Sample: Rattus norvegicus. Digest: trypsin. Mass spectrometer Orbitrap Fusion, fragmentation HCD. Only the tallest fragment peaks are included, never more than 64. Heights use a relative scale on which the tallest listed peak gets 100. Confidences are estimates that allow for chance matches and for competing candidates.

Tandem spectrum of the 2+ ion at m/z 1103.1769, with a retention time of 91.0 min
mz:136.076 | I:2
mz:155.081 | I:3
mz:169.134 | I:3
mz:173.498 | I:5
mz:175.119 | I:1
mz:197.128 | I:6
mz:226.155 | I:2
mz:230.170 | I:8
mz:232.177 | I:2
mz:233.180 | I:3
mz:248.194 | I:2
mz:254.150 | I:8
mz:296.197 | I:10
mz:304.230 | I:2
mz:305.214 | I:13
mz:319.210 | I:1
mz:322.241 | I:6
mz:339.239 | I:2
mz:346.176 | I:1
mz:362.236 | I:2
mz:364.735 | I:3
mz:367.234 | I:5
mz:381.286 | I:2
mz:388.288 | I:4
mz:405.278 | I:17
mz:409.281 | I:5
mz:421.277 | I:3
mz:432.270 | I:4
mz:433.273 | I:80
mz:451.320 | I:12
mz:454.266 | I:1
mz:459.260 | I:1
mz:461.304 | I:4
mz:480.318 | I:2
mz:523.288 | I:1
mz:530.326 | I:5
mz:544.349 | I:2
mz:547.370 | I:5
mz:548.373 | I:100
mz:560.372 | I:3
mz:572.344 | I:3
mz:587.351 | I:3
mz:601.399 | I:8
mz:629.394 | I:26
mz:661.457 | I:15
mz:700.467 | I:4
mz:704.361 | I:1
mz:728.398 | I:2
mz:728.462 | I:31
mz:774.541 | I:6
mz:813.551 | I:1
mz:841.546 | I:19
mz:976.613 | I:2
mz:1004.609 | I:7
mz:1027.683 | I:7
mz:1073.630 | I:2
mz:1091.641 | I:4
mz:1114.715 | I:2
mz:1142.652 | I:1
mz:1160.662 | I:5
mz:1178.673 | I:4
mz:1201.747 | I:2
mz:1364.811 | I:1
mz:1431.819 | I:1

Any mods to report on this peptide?
Yes. To report: a TMTpro tag on the N-terminus and a TMTpro tag on K15.

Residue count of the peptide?
A total of 15 residues.

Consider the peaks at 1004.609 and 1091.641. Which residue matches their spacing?
A residue mass of 87.032, that of serine (S), matches the observed gap of 87.032.

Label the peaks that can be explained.
- y1 +K[TMTpro], 451.320
- y2 +P, 548.373
- y3 +L, 661.457
- y4 +L, 774.541
- y7 +PGV, 1027.683
- y8 +S, 1114.715
- y9 +S, 1201.747
- y10 +Y, 1364.811
- b1 +[TMTpro]-Q, 433.273
- b2 +P, 530.326
- b3 +V, 629.394
- b4 +V, 728.462
- b5 +I, 841.546
- b6 +Y, 1004.609
- b7 +S, 1091.641
- b8 +S, 1178.673
- b11 +PGV, 1431.819
- b7-18, 1073.630
- b8-18, 1160.662
- a1, 405.278
- a3, 601.399
- a4, 700.467
- a5, 813.551
- a6, 976.613
- internal PG, 155.081
- internal PV-28, 169.134
- internal PV, 197.128
- internal PGV, 254.150
- internal PVV, 296.197
- internal PGVL, 367.234
- internal PVVI, 409.281
- internal PGVLL, 480.318
- internal PVVIY, 572.344
- immonium Y, 136.076
- whole tag, 305.214

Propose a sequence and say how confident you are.
[TMTpro]-QPVVIYSSPGVLLPK[TMTpro]
Confidence in the match: almost certain

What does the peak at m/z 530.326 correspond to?
m/z 530.326 corresponds to b2, i.e. the first 2 residues (QP), charge 1+.